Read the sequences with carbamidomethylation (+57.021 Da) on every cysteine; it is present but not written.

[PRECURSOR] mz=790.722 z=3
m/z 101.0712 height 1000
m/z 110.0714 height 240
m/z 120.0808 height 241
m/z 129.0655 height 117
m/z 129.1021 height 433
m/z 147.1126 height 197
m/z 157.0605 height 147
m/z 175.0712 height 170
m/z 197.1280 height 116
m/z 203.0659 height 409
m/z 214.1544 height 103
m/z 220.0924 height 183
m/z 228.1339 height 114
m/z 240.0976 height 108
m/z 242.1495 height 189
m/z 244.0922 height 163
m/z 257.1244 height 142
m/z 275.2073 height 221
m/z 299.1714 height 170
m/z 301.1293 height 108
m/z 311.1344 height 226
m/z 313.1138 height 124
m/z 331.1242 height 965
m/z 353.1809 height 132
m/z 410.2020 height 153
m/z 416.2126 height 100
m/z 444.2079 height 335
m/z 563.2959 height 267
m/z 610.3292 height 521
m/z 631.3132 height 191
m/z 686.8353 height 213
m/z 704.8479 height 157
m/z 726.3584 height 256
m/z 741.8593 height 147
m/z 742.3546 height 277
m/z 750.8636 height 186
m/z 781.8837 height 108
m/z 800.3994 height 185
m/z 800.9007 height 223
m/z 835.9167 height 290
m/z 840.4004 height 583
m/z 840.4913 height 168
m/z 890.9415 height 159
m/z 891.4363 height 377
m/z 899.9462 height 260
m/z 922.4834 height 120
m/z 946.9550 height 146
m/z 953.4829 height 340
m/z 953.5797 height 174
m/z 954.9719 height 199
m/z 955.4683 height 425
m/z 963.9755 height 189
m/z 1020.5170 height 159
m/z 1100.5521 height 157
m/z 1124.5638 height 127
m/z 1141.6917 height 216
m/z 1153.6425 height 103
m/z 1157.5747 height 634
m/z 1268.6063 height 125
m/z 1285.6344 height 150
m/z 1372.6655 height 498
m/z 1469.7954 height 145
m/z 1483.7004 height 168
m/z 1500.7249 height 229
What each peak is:
147.11: y1 +K
275.21: y2 +K
563.30: y4 +CQ
726.36: y5 +Y
840.40: y6 +N
953.48: y7 +I
1100.55: y8 +F
1157.57: y9 +G
1285.63: y10 +Q
1372.67: y11 +S
686.84: y11^2
1500.72: y12 +Q
750.86: y12^2
800.40: y13^2 +V
835.92: y14^2 +A
899.95: y15^2 +Q
963.98: y16^2 +Q
1020.52: y17^2 +L
203.07: b2 +SD
331.12: b3 +Q
444.21: b4 +L
129.10: y1-H2O
1268.61: y10-NH3
1483.70: y12-NH3
741.86: y12-H2O^2
742.35: y12-NH3^2
890.94: y15-H2O^2
891.44: y15-NH3^2
954.97: y16-H2O^2
955.47: y16-NH3^2
313.11: b3-H2O
175.07: a2
416.21: a4
214.15: QL-CO internal
228.13: VQ internal
242.15: QL internal
244.09: DQ internal
257.12: QQ internal
299.17: QAV internal
101.07: imm(Q)
120.08: imm(F)
800.90: y13^2+i
Sequence: SDQLQQAVQSQGFINYCQKK
Confidence: 0.99
Elemental formula: C101H160N30O34S
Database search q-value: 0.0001
Precursor neutral mass: 2369.144 Da

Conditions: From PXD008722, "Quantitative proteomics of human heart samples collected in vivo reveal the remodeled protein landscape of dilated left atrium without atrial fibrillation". This one is from Homo sapiens. Recorded for this sample: material: right atrium biopsy; clinical group: mitral valve regurgitation; fraction: 2. For digestion, trypsin was used. Recorded with HCD fragmentation (instrument: Q Exactive).